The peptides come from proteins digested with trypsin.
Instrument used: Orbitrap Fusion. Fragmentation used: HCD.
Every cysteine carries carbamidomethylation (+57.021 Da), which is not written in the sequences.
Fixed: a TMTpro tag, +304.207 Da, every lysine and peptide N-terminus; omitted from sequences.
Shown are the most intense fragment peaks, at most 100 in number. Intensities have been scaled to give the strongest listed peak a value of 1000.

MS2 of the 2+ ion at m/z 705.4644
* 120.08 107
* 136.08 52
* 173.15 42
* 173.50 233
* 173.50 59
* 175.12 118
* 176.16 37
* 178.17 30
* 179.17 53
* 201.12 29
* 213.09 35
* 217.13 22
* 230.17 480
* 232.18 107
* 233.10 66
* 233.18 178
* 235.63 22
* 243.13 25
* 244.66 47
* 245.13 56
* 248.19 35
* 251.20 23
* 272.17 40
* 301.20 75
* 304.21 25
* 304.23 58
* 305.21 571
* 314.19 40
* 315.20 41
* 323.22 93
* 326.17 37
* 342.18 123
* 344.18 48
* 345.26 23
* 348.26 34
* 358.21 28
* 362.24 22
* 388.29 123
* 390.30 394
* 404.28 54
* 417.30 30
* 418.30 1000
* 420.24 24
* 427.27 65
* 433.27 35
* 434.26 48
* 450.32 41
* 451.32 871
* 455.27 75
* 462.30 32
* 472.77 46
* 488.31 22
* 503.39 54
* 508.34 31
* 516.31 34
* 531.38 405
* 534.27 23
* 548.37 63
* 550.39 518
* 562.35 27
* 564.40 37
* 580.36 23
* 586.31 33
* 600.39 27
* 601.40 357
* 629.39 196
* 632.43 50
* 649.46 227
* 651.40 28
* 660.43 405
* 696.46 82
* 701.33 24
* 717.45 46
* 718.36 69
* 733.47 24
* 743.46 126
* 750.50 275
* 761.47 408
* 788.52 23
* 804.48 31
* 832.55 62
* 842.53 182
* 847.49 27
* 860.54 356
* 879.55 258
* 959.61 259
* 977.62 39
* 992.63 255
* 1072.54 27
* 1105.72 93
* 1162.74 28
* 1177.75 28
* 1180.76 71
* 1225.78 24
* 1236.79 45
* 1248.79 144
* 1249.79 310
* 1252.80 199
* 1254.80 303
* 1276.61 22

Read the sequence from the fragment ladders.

Precursor m/z 705.4644, charge 2+, neutral mass 1408.914 Da.

y series from the C-terminal end, starting value H2O + H+ (19.018):
y1 451.32: +432.30 = K(+304.21)
y2 550.39: +99.07 = V
y3 649.46: +99.07 = V
y4 750.50: +101.04 = T
y5 879.55: +129.05 = E
y6 992.63: +113.08 = L/I
Step from the last y ion to MH+: 417.29 = L/I with the terminal +304.21

Stepping through the b ions from the N-terminus, beginning from a proton (1.007):
b1 418.30: +417.29 = L/I with the terminal +304.21
b2 531.38: +113.08 = L/I
b3 660.43: +129.05 = E
b4 761.47: +101.04 = T
b5 860.54: +99.07 = V
b6 959.61: +99.07 = V
Last b ion to whole peptide (MH+, less water): 432.30 = K(+304.21)

Match: LIETVVK, calculated mass 1408.915 Da. The masses do not tell L from I, so that choice is not read from the ladders.

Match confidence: almost certain
Fragment matches: 451.32 = y1 | 550.39 = y2 | 649.46 = y3 | 750.50 = y4 | 879.55 = y5 | 992.63 = y6 | 418.30 = b1 | 531.38 = b2 | 660.43 = b3 | 761.47 = b4 | 860.54 = b5 | 959.61 = b6 | 733.47 = y4-NH3 | 743.46 = b4-H2O | 842.53 = b5-H2O | 390.30 = a1 | 503.39 = a2 | 632.43 = a3 | 832.55 = a5 | 696.46 = p-H2O^2+ | 201.12 = int TV | 243.13 = int IE | 326.17 = int IET-H2O | 344.18 = int IET | 305.21 = cleaved tag